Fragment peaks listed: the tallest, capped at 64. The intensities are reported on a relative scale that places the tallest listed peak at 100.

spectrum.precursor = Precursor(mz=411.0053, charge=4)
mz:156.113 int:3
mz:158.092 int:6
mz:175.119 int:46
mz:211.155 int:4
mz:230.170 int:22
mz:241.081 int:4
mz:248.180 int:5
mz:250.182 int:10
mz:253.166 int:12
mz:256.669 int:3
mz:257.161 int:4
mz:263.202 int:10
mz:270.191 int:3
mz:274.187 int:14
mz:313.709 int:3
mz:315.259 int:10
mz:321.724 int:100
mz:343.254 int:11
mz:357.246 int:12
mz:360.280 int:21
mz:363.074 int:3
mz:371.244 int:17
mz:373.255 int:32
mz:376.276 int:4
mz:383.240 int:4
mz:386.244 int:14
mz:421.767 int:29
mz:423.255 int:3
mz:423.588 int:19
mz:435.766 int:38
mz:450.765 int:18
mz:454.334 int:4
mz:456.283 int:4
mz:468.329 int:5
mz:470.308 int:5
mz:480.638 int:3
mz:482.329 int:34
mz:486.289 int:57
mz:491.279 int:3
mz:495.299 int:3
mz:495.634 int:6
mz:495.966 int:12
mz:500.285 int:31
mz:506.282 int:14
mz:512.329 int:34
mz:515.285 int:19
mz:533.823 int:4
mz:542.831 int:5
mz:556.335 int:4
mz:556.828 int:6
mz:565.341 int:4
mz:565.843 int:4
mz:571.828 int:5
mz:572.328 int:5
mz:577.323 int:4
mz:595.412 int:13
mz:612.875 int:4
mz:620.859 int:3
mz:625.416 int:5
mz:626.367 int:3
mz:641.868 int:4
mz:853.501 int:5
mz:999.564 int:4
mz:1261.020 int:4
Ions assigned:
175.119	y1 +R
274.187	y2 +V
373.255	y3 +V
321.724	y5 2+ +IR
386.244	y6 2+ +E
450.765	y7 2+ +E
515.285	y8 2+ +E
571.828	y9 2+ +I
343.254	b1 +(+229.16)-L
250.182	b2 2+ +R
371.244	b4 2+ +IE
435.766	b5 2+ +E
999.564	b6 +E
500.285	b6 2+
556.828	b7 2+ +I
423.588	b8 3+ +R
158.092	y1-NH3
257.161	y2-NH3
512.329	y4-NH3
256.669	y4-NH3 2+
625.416	y5-NH3
506.282	y8-H2O 2+
482.329	b2-NH3
595.412	b3-NH3
853.501	b5-NH3
491.279	b6-H2O 2+
626.367	b8-NH3 2+
315.259	a1
270.191	internal RI
468.329	internal IRVV
230.170	cleaved tag
572.328	y9 2+ M+1
What it could be:
* (+229.16)-LRIEEEIRVVR [0.99]
Mods: a TMT 6/10/11-plex tag on the N-terminus; Formula: C69[13C]4H130N21[15N]O20; Monoisotopic mass: 1639.9936 Da; Explained intensity: 68%; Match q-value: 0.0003; From protein: Plectin (PLEC, Q15149); Taxon: Homo sapiens; Measured neutral mass: 1639.992 Da

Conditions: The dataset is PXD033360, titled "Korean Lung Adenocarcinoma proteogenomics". Material from Homo sapiens was analysed. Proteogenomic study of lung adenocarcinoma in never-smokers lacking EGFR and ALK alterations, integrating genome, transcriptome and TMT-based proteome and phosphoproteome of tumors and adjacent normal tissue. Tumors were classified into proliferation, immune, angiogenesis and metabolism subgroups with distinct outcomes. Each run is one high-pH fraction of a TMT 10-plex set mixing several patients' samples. The sample: material: lung tissue; clinical group: never-smoker lung adenocarcinoma without EGFR or ALK alteration; extract: tryptic peptides, high-pH reversed-phase fraction, global proteome; fraction: 20. Digestion enzyme: trypsin. Run on Q Exactive, fragmented with HCD.